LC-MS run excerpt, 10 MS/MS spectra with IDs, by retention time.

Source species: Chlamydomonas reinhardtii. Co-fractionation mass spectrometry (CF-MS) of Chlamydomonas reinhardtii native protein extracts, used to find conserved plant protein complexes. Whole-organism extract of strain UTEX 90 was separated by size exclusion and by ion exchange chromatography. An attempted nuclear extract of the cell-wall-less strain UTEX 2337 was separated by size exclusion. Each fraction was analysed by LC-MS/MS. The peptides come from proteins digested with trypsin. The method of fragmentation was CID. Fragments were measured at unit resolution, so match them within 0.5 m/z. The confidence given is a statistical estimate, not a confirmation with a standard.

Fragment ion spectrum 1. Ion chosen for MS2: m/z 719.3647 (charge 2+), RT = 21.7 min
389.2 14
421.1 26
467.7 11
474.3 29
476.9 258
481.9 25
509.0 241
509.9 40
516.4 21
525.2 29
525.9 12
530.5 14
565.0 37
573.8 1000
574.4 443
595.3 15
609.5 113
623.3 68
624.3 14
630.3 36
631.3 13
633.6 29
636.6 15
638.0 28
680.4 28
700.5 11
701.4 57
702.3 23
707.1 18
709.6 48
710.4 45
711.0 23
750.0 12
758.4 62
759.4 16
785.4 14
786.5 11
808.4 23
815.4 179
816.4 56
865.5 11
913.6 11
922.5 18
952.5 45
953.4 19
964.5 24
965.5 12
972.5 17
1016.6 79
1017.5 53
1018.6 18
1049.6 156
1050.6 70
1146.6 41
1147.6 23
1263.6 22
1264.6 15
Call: YGAPPHGGAGVGLER (0.99)
Chemical formula: C63H96N20O19; Mass error: -0.8 ppm; Precursor neutral mass: 1436.715 Da
Peak identities:
389.2 14 [?]
421.1 26 [?]
467.7 11 [?]
474.3 29 [y4]
476.9 258 [y10 2+]
481.9 25 [?]
509.0 241 [?]
509.9 40 [?]
516.4 21 [?]
525.2 29 [y11 2+]
525.9 12 [?]
530.5 14 [?]
565.0 37 [?]
573.8 1000 [y12 2+]
574.4 443 [?]
595.3 15 [?]
609.5 113 [y13 2+]
623.3 68 [b6]
624.3 14 [b6 13C]
630.3 36 [y6]
631.3 13 [y6 13C]
633.6 29 [?]
636.6 15 [?]
638.0 28 [y14 2+]
680.4 28 [b7]
700.5 11 [?]
701.4 57 [y7]
702.3 23 [y7 13C]
707.1 18 [?]
709.6 48 [?]
710.4 45 [precursor-H2O 2+]
711.0 23 [?]
750.0 12 [?]
758.4 62 [y8]
759.4 16 [y8 13C]
785.4 14 [?]
786.5 11 [?]
808.4 23 [b9]
815.4 179 [y9]
816.4 56 [y9 13C]
865.5 11 [?]
913.6 11 [?]
922.5 18 [?]
952.5 45 [y10]
953.4 19 [y10 13C]
964.5 24 [b11]
965.5 12 [b11 13C]
972.5 17 [?]
1016.6 79 [?]
1017.5 53 [?]
1018.6 18 [?]
1049.6 156 [y11]
1050.6 70 [y11 13C]
1146.6 41 [y12]
1147.6 23 [y12 13C]
1263.6 22 [b14]
1264.6 15 [b14 13C]

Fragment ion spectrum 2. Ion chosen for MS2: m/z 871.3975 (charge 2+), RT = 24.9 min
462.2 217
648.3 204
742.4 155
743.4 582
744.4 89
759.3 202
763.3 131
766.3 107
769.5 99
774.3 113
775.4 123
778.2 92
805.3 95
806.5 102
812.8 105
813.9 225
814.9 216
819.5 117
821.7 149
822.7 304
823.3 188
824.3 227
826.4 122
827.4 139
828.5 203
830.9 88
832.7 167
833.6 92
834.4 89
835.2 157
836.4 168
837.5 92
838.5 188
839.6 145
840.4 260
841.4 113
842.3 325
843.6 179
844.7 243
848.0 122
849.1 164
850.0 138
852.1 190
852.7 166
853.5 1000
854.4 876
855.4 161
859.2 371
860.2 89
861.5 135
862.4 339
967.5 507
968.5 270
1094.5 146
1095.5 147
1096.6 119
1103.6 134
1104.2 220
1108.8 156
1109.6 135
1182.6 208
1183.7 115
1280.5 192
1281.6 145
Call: VSEEDSKGFDADVSTR (0.99)
Chemical formula: C71H112N20O31; Mass error: +0.1 ppm; Precursor neutral mass: 1740.780 Da
Peak identities:
462.2 217 [y4]
648.3 204 [y6]
742.4 155 [?]
743.4 582 [?]
744.4 89 [?]
759.3 202 [?]
763.3 131 [y7]
766.3 107 [?]
769.5 99 [?]
774.3 113 [?]
775.4 123 [b7]
778.2 92 [?]
805.3 95 [?]
806.5 102 [?]
812.8 105 [?]
813.9 225 [?]
814.9 216 [?]
819.5 117 [?]
821.7 149 [?]
822.7 304 [?]
823.3 188 [?]
824.3 227 [?]
826.4 122 [?]
827.4 139 [?]
828.5 203 [?]
830.9 88 [?]
832.7 167 [?]
833.6 92 [?]
834.4 89 [?]
835.2 157 [?]
836.4 168 [?]
837.5 92 [?]
838.5 188 [?]
839.6 145 [?]
840.4 260 [?]
841.4 113 [?]
842.3 325 [?]
843.6 179 [?]
844.7 243 [?]
848.0 122 [?]
849.1 164 [?]
850.0 138 [?]
852.1 190 [?]
852.7 166 [?]
853.5 1000 [?]
854.4 876 [?]
855.4 161 [?]
859.2 371 [?]
860.2 89 [?]
861.5 135 [?]
862.4 339 [precursor-H2O 2+]
967.5 507 [y9]
968.5 270 [y9 13C]
1094.5 146 [b10]
1095.5 147 [y10]
1096.6 119 [y10 13C]
1103.6 134 [?]
1104.2 220 [?]
1108.8 156 [?]
1109.6 135 [?]
1182.6 208 [y11]
1183.7 115 [y11 13C]
1280.5 192 [b12]
1281.6 145 [b12 13C]

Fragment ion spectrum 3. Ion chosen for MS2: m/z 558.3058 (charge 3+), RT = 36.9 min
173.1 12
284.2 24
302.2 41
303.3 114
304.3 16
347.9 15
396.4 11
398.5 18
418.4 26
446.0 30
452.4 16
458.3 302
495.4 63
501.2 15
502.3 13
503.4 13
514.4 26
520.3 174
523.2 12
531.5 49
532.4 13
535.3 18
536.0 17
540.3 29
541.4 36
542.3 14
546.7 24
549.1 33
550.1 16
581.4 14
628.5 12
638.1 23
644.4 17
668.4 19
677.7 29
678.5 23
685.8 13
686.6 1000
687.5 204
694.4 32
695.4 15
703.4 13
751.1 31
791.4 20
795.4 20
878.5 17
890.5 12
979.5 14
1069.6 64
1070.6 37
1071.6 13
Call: DGEPLRPITYLDKR (0.99)
Chemical formula: C74H121N21O23; Mass error: +0.7 ppm; Precursor neutral mass: 1671.896 Da
Peak identities:
173.1 12 [?]
284.2 24 [b3-H2O]
302.2 41 [b3]
303.3 114 [y2]
304.3 16 [?]
347.9 15 [?]
396.4 11 [?]
398.5 18 [?]
418.4 26 [y3]
446.0 30 [y7-H2O 2+]
452.4 16 [?]
458.3 302 [y11 3+]
495.4 63 [?]
501.2 15 [?]
502.3 13 [?]
503.4 13 [?]
514.4 26 [?]
520.3 174 [y13 3+]
523.2 12 [?]
531.5 49 [y4]
532.4 13 [y4 13C]
535.3 18 [?]
536.0 17 [?]
540.3 29 [?]
541.4 36 [?]
542.3 14 [?]
546.7 24 [?]
549.1 33 [?]
550.1 16 [?]
581.4 14 [?]
628.5 12 [?]
638.1 23 [y10 2+]
644.4 17 [?]
668.4 19 [?]
677.7 29 [?]
678.5 23 [?]
685.8 13 [?]
686.6 1000 [y11 2+]
687.5 204 [?]
694.4 32 [y5]
695.4 15 [y5 13C]
703.4 13 [?]
751.1 31 [y12 2+]
791.4 20 [?]
795.4 20 [?]
878.5 17 [?]
890.5 12 [?]
979.5 14 [?]
1069.6 64 [?]
1070.6 37 [?]
1071.6 13 [?]

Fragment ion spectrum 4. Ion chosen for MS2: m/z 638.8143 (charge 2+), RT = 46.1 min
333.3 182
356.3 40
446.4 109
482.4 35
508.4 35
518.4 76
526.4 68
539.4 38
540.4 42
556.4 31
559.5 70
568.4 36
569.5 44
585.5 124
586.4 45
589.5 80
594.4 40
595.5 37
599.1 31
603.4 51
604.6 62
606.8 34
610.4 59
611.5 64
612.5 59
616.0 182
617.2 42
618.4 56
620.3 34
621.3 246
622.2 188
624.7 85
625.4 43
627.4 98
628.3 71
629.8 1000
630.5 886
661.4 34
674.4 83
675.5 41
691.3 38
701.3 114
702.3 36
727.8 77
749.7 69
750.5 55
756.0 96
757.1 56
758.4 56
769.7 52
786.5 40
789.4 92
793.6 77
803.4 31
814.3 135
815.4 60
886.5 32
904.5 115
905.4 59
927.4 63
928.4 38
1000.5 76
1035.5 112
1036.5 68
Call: QLMDDDLLGTR (0.99)
Chemical formula: C52H89N15O20S; Mass error: +0.9 ppm; Precursor neutral mass: 1275.614 Da
Peak identities:
333.3 182 [y3]
356.3 40 [b3-NH3]
446.4 109 [y4]
482.4 35 [?]
508.4 35 [?]
518.4 76 [?]
526.4 68 [?]
539.4 38 [?]
540.4 42 [?]
556.4 31 [?]
559.5 70 [y5]
568.4 36 [?]
569.5 44 [?]
585.5 124 [?]
586.4 45 [?]
589.5 80 [?]
594.4 40 [?]
595.5 37 [?]
599.1 31 [?]
603.4 51 [?]
604.6 62 [?]
606.8 34 [?]
610.4 59 [?]
611.5 64 [?]
612.5 59 [?]
616.0 182 [?]
617.2 42 [?]
618.4 56 [?]
620.3 34 [?]
621.3 246 [?]
622.2 188 [?]
624.7 85 [?]
625.4 43 [?]
627.4 98 [?]
628.3 71 [?]
629.8 1000 [precursor-H2O 2+]
630.5 886 [?]
661.4 34 [?]
674.4 83 [y6]
675.5 41 [y6 13C]
691.3 38 [?]
701.3 114 [b6-NH3]
702.3 36 [b6-NH3 13C]
727.8 77 [?]
749.7 69 [?]
750.5 55 [?]
756.0 96 [?]
757.1 56 [?]
758.4 56 [?]
769.7 52 [?]
786.5 40 [?]
789.4 92 [y7]
793.6 77 [?]
803.4 31 [a7]
814.3 135 [b7-NH3]
815.4 60 [b7-NH3 13C]
886.5 32 [y8-H2O]
904.5 115 [y8]
905.4 59 [y8 13C]
927.4 63 [b8-NH3]
928.4 38 [b8-NH3 13C]
1000.5 76 [?]
1035.5 112 [y9]
1036.5 68 [y9 13C]

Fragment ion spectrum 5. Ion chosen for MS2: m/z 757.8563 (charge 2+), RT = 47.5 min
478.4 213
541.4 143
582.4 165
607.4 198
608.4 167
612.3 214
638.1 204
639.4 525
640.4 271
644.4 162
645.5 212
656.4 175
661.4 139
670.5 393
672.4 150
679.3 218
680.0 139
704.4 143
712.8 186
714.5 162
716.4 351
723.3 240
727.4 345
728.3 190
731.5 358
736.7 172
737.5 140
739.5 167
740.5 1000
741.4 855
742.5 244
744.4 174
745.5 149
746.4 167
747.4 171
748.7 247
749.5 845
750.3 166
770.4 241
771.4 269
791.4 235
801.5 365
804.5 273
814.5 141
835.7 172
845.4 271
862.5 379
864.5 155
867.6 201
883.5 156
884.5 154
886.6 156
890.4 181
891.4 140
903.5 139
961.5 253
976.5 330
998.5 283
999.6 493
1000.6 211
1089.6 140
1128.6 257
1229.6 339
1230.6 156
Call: ASQTEDLYESMLK (0.99)
Chemical formula: C64H103N15O25S; Mass error: +0.7 ppm; Precursor neutral mass: 1513.698 Da
Peak identities:
478.4 213 [y4]
541.4 143 [?]
582.4 165 [?]
607.4 198 [y5]
608.4 167 [?]
612.3 214 [?]
638.1 204 [?]
639.4 525 [?]
640.4 271 [?]
644.4 162 [?]
645.5 212 [?]
656.4 175 [?]
661.4 139 [?]
670.5 393 [?]
672.4 150 [?]
679.3 218 [?]
680.0 139 [?]
704.4 143 [?]
712.8 186 [?]
714.5 162 [?]
716.4 351 [?]
723.3 240 [?]
727.4 345 [?]
728.3 190 [?]
731.5 358 [?]
736.7 172 [?]
737.5 140 [?]
739.5 167 [?]
740.5 1000 [?]
741.4 855 [?]
742.5 244 [?]
744.4 174 [?]
745.5 149 [?]
746.4 167 [?]
747.4 171 [?]
748.7 247 [precursor-H2O 2+]
749.5 845 [?]
750.3 166 [?]
770.4 241 [y6]
771.4 269 [?]
791.4 235 [?]
801.5 365 [?]
804.5 273 [?]
814.5 141 [?]
835.7 172 [?]
845.4 271 [?]
862.5 379 [?]
864.5 155 [?]
867.6 201 [?]
883.5 156 [y7]
884.5 154 [?]
886.6 156 [?]
890.4 181 [b8-H2O]
891.4 140 [?]
903.5 139 [?]
961.5 253 [?]
976.5 330 [?]
998.5 283 [y8]
999.6 493 [?]
1000.6 211 [?]
1089.6 140 [?]
1128.6 257 [?]
1229.6 339 [?]
1230.6 156 [?]

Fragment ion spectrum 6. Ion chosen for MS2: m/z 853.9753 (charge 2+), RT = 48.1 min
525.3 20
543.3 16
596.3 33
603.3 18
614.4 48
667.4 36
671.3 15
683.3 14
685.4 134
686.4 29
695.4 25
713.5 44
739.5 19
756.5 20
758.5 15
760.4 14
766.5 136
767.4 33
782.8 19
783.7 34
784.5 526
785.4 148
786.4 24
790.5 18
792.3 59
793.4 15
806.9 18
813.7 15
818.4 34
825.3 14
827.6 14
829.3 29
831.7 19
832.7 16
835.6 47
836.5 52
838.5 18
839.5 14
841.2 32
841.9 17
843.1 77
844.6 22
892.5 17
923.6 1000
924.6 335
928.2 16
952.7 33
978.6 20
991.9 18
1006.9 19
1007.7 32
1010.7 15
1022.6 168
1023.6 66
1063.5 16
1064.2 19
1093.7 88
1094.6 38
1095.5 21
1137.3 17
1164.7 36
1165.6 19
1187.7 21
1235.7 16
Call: ASELAAAAVPPAEVAALR (0.90)
Chemical formula: C75H127N21O24; Mass error: -0.1 ppm; Precursor neutral mass: 1705.936 Da
Peak identities:
525.3 20 [b6-H2O]
543.3 16 [?]
596.3 33 [b7-H2O]
603.3 18 [?]
614.4 48 [b7]
667.4 36 [b8-H2O]
671.3 15 [?]
683.3 14 [?]
685.4 134 [b8]
686.4 29 [b8 13C]
695.4 25 [?]
713.5 44 [?]
739.5 19 [?]
756.5 20 [?]
758.5 15 [?]
760.4 14 [?]
766.5 136 [b9-H2O]
767.4 33 [b9-H2O 13C]
782.8 19 [?]
783.7 34 [?]
784.5 526 [b9]
785.4 148 [b9 13C]
786.4 24 [?]
790.5 18 [?]
792.3 59 [?]
793.4 15 [?]
806.9 18 [?]
813.7 15 [?]
818.4 34 [?]
825.3 14 [?]
827.6 14 [?]
829.3 29 [?]
831.7 19 [?]
832.7 16 [?]
835.6 47 [?]
836.5 52 [?]
838.5 18 [?]
839.5 14 [?]
841.2 32 [?]
841.9 17 [?]
843.1 77 [?]
844.6 22 [?]
892.5 17 [?]
923.6 1000 [y9]
924.6 335 [y9 13C]
928.2 16 [?]
952.7 33 [?]
978.6 20 [b11]
991.9 18 [?]
1006.9 19 [?]
1007.7 32 [?]
1010.7 15 [?]
1022.6 168 [y10]
1023.6 66 [y10 13C]
1063.5 16 [?]
1064.2 19 [?]
1093.7 88 [y11]
1094.6 38 [y11 13C]
1095.5 21 [?]
1137.3 17 [?]
1164.7 36 [y12]
1165.6 19 [y12 13C]
1187.7 21 [?]
1235.7 16 [?]

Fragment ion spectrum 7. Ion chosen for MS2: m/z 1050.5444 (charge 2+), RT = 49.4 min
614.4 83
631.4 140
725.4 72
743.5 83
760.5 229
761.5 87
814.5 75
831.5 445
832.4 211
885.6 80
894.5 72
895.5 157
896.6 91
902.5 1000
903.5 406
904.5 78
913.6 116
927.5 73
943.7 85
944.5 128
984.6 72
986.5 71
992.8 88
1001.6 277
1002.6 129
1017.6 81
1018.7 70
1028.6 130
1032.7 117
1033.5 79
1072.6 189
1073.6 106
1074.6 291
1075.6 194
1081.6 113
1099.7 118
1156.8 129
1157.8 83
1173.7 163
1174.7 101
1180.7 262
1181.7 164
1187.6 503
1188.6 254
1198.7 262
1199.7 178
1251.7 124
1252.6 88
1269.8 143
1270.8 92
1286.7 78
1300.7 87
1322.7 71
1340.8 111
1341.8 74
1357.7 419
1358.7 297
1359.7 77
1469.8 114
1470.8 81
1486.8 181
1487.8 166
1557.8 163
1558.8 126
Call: TIVTQAEGLDAVAAENEQLK (0.99)
Chemical formula: C89H150N24O34; Mass error: -0.2 ppm; Precursor neutral mass: 2099.074 Da
Peak identities:
614.4 83 [b6]
631.4 140 [y5]
725.4 72 [b7-H2O]
743.5 83 [b7]
760.5 229 [y6]
761.5 87 [y6 13C]
814.5 75 [y7-NH3]
831.5 445 [y7]
832.4 211 [y7 13C]
885.6 80 [?]
894.5 72 [?]
895.5 157 [b9-H2O]
896.6 91 [?]
902.5 1000 [y8]
903.5 406 [y8 13C]
904.5 78 [?]
913.6 116 [b9]
927.5 73 [?]
943.7 85 [y18 2+]
944.5 128 [?]
984.6 72 [y9-NH3]
986.5 71 [?]
992.8 88 [?]
1001.6 277 [y9]
1002.6 129 [y9 13C]
1017.6 81 [?]
1018.7 70 [?]
1028.6 130 [b10]
1032.7 117 [?]
1033.5 79 [?]
1072.6 189 [y10]
1073.6 106 [y10 13C]
1074.6 291 [?]
1075.6 194 [?]
1081.6 113 [b11-H2O]
1099.7 118 [b11]
1156.8 129 [?]
1157.8 83 [?]
1173.7 163 [?]
1174.7 101 [?]
1180.7 262 [b12-H2O]
1181.7 164 [?]
1187.6 503 [y11]
1188.6 254 [y11 13C]
1198.7 262 [b12]
1199.7 178 [b12 13C]
1251.7 124 [b13-H2O]
1252.6 88 [b13-H2O 13C]
1269.8 143 [b13]
1270.8 92 [b13 13C]
1286.7 78 [?]
1300.7 87 [y12]
1322.7 71 [b14-H2O]
1340.8 111 [b14]
1341.8 74 [b14 13C]
1357.7 419 [y13]
1358.7 297 [y13 13C]
1359.7 77 [?]
1469.8 114 [b15]
1470.8 81 [b15 13C]
1486.8 181 [y14]
1487.8 166 [y14 13C]
1557.8 163 [y15]
1558.8 126 [y15 13C]

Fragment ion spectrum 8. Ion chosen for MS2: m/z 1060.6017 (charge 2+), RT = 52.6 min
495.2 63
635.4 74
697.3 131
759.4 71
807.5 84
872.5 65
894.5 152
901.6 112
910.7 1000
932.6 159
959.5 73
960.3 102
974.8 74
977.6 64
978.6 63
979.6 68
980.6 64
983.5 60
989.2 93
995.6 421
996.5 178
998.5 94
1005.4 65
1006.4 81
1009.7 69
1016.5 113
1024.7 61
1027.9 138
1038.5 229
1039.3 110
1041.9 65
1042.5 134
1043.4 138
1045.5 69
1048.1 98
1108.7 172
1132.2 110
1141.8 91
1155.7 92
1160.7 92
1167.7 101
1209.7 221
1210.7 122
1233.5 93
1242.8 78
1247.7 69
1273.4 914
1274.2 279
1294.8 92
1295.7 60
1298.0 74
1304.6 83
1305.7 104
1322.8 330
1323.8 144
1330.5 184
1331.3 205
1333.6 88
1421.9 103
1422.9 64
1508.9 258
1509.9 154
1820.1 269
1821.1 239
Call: NSVPTLSVLTITSNVVYGKK (0.99)
Chemical formula: C95H162N24O30; Mass error: -0.0 ppm; Precursor neutral mass: 2119.189 Da
Peak identities:
495.2 63 [y4]
635.4 74 [?]
697.3 131 [?]
759.4 71 [?]
807.5 84 [y7]
872.5 65 [?]
894.5 152 [y8 or b9-NH3]
901.6 112 [y17-H2O 2+]
910.7 1000 [y17 2+]
932.6 159 [?]
959.5 73 [?]
960.3 102 [y18 2+]
974.8 74 [?]
977.6 64 [y9-H2O]
978.6 63 [?]
979.6 68 [?]
980.6 64 [?]
983.5 60 [?]
989.2 93 [?]
995.6 421 [y9]
996.5 178 [y9 13C]
998.5 94 [?]
1005.4 65 [?]
1006.4 81 [?]
1009.7 69 [?]
1016.5 113 [?]
1024.7 61 [?]
1027.9 138 [?]
1038.5 229 [?]
1039.3 110 [?]
1041.9 65 [?]
1042.5 134 [?]
1043.4 138 [?]
1045.5 69 [?]
1048.1 98 [?]
1108.7 172 [y10]
1132.2 110 [?]
1141.8 91 [?]
1155.7 92 [?]
1160.7 92 [?]
1167.7 101 [?]
1209.7 221 [y11]
1210.7 122 [y11 13C]
1233.5 93 [?]
1242.8 78 [?]
1247.7 69 [?]
1273.4 914 [?]
1274.2 279 [?]
1294.8 92 [?]
1295.7 60 [?]
1298.0 74 [?]
1304.6 83 [?]
1305.7 104 [y12-NH3]
1322.8 330 [y12]
1323.8 144 [y12 13C]
1330.5 184 [?]
1331.3 205 [?]
1333.6 88 [?]
1421.9 103 [y13]
1422.9 64 [y13 13C]
1508.9 258 [y14]
1509.9 154 [y14 13C]
1820.1 269 [y17]
1821.1 239 [y17 13C]

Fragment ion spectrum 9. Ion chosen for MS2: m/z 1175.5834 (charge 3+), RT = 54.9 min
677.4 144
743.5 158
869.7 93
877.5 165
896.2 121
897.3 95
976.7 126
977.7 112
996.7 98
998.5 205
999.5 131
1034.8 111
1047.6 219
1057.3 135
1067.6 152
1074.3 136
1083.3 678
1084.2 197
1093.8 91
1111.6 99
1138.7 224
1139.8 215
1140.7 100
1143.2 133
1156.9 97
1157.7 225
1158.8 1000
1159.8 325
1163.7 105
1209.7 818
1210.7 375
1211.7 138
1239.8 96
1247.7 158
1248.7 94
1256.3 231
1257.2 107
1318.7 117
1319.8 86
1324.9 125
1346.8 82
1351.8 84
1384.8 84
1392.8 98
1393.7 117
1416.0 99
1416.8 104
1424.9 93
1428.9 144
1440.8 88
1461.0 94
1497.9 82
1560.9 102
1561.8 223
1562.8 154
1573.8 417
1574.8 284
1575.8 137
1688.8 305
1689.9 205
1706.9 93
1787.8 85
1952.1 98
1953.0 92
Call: VGLRDDTPAAAAAPGNFLVDPSAAAEGLTVAEAC[+57.0215]AR (0.90)
Chemical formula: C150H242N44O52S; Mass error: -2.3 ppm; Precursor neutral mass: 3523.728 Da
Peak identities:
677.4 144 [y6]
743.5 158 [?]
869.7 93 [b18 2+]
877.5 165 [y8]
896.2 121 [?]
897.3 95 [?]
976.7 126 [b20 2+]
977.7 112 [?]
996.7 98 [b10]
998.5 205 [?]
999.5 131 [?]
1034.8 111 [?]
1047.6 219 [y10]
1057.3 135 [?]
1067.6 152 [b11]
1074.3 136 [?]
1083.3 678 [?]
1084.2 197 [?]
1093.8 91 [?]
1111.6 99 [?]
1138.7 224 [b12]
1139.8 215 [?]
1140.7 100 [?]
1143.2 133 [?]
1156.9 97 [?]
1157.7 225 [?]
1158.8 1000 [y23 2+]
1159.8 325 [?]
1163.7 105 [?]
1209.7 818 [b13]
1210.7 375 [b13 13C]
1211.7 138 [?]
1239.8 96 [b26 2+]
1247.7 158 [y12]
1248.7 94 [y12 13C]
1256.3 231 [y26-H2O 2+]
1257.2 107 [?]
1318.7 117 [y13]
1319.8 86 [y13 13C]
1324.9 125 [b28 2+]
1346.8 82 [b15-NH3]
1351.8 84 [?]
1384.8 84 [y29 2+]
1392.8 98 [?]
1393.7 117 [?]
1416.0 99 [?]
1416.8 104 [?]
1424.9 93 [b30 2+]
1428.9 144 [?]
1440.8 88 [?]
1461.0 94 [?]
1497.9 82 [?]
1560.9 102 [?]
1561.8 223 [?]
1562.8 154 [?]
1573.8 417 [y16]
1574.8 284 [y16 13C]
1575.8 137 [?]
1688.8 305 [y17]
1689.9 205 [y17 13C]
1706.9 93 [?]
1787.8 85 [y18]
1952.1 98 [b20]
1953.0 92 [b20 13C]

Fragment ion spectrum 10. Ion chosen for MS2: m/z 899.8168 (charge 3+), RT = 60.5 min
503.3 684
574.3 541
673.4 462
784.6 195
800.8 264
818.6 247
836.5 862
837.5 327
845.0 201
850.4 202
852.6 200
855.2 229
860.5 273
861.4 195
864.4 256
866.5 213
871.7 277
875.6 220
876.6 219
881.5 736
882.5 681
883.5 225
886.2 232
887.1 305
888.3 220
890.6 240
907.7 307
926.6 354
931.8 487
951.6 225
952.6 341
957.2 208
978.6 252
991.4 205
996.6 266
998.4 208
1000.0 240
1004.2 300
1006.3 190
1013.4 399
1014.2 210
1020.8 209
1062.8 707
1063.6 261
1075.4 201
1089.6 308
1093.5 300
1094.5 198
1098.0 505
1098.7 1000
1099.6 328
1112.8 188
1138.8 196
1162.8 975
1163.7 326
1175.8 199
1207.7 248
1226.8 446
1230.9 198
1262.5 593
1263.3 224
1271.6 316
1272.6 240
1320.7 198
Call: LISLVHVSNVLGC[+57.0215]VLDAAYVAEQAR (0.99)
Chemical formula: C119H197N33O36S; Mass error: -1.3 ppm; Precursor neutral mass: 2696.429 Da
Peak identities:
503.3 684 [y4]
574.3 541 [y5]
673.4 462 [y6]
784.6 195 [?]
800.8 264 [?]
818.6 247 [y15 2+]
836.5 862 [y7]
837.5 327 [y7 13C]
845.0 201 [?]
850.4 202 [?]
852.6 200 [?]
855.2 229 [?]
860.5 273 [b16 2+]
861.4 195 [?]
864.4 256 [?]
866.5 213 [?]
871.7 277 [?]
875.6 220 [?]
876.6 219 [?]
881.5 736 [?]
882.5 681 [?]
883.5 225 [?]
886.2 232 [?]
887.1 305 [?]
888.3 220 [?]
890.6 240 [?]
907.7 307 [y8]
926.6 354 [?]
931.8 487 [b18 2+]
951.6 225 [?]
952.6 341 [?]
957.2 208 [?]
978.6 252 [y9]
991.4 205 [?]
996.6 266 [?]
998.4 208 [?]
1000.0 240 [?]
1004.2 300 [b19-H2O 2+]
1006.3 190 [?]
1013.4 399 [b19 2+]
1014.2 210 [?]
1020.8 209 [?]
1062.8 707 [b20 2+]
1063.6 261 [?]
1075.4 201 [?]
1089.6 308 [?]
1093.5 300 [y10]
1094.5 198 [y10 13C]
1098.0 505 [b21 2+]
1098.7 1000 [?]
1099.6 328 [?]
1112.8 188 [?]
1138.8 196 [?]
1162.8 975 [b22 2+]
1163.7 326 [?]
1175.8 199 [b11]
1207.7 248 [?]
1226.8 446 [b23 2+]
1230.9 198 [?]
1262.5 593 [b24 2+]
1263.3 224 [?]
1271.6 316 [?]
1272.6 240 [?]
1320.7 198 [?]